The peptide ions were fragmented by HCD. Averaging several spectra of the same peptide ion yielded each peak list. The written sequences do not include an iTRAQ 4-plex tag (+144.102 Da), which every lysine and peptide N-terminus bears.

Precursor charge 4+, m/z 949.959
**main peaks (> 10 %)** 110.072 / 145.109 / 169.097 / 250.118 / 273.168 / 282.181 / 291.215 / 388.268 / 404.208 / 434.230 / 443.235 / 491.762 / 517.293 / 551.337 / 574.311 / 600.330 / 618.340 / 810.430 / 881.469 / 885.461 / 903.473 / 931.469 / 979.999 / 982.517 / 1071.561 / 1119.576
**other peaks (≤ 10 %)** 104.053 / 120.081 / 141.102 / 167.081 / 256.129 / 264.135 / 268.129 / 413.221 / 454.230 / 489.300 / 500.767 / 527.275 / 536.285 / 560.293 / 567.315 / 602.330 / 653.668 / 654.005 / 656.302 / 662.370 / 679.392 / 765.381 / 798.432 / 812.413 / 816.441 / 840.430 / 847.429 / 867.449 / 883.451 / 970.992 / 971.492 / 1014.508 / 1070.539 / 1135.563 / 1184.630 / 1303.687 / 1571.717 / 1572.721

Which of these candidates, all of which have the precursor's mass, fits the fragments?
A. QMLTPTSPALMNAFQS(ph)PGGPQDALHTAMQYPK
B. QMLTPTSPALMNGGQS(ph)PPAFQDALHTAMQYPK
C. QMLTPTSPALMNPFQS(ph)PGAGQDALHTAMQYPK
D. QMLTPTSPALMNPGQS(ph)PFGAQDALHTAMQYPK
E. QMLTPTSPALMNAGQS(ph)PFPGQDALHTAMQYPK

B, which is QMLTPTSPALMNGGQS(ph)PPAFQDALHTAMQYPK. b and y ions with a match: 19 for A, 21 for B, 19 for C, 19 for D and 19 for E.

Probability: 99%
Peak labels: 291.22: y1+, 388.27: y2+, 679.39: y4+, 810.43: y5+, 881.47: y6+, 982.52: y7+, 491.76: y7++, 1119.58: y8+, 560.29: y8++, 1303.69: y10+, 847.43: y13++, 931.47: y15++, 980.00: y16++, 653.67: y16+++, 273.17: b1+, 404.21: b2+, 517.29: b3+, 618.34: b4+, 816.44: b6+, 903.47: b7+, 1071.56: b9+, 662.37: y4-NH3+, 765.38: y12-NH3++, 970.99: y16-H2O++, 971.49: y16-NH3++, 1014.51: y17-H3PO4++, 1135.56: y20-H3PO4++, 600.33: b4-H2O+, 798.43: b6-H2O+, 885.46: b7-H2O+, 489.30: a3+, 141.10: int PA-CO, 169.10: int PA, 256.13: int SPA, 282.18: int PAL, 413.22: int PALM, 443.24: int MLTP, 454.23: int PTSPA, 567.32: int PTSPAL, 656.30: int PPAFQD, 104.05: imm M, 110.07: imm H, 120.08: imm F, 145.11: cleaved tag, 654.01: y16+++ iso1